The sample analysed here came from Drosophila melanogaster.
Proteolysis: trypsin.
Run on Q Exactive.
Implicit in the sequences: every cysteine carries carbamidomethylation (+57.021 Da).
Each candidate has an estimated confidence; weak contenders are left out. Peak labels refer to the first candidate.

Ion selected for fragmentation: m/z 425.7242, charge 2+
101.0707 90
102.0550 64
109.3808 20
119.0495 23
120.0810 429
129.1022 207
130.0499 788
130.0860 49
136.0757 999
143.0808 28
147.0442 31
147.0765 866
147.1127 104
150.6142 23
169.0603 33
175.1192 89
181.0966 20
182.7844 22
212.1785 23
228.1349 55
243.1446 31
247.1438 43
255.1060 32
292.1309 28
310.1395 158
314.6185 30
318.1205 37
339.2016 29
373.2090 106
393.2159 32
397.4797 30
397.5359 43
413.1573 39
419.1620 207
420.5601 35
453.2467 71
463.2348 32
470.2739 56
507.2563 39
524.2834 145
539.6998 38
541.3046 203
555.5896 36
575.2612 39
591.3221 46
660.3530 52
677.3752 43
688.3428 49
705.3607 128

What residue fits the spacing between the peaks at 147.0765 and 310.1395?
Gap of 163.0630 observed, consistent with residue mass 163.0633 for tyrosine (Y).

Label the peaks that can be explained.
[(101.0707, "imm(Q)"), (130.0499, "y1-NH3"), (136.0757, "imm(Y)"), (147.0765, "y1"), (228.1349, "int. NL"), (243.1446, "b2"), (292.1309, "y2-H2O"), (310.1395, "y2"), (339.2016, "b3-NH3"), (453.2467, "b4-NH3"), (470.2739, "b4"), (524.2834, "b5-NH3"), (541.3046, "b5")]

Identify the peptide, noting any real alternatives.
KNLNAYQ (95%)

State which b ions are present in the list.
b2, b4 and b5.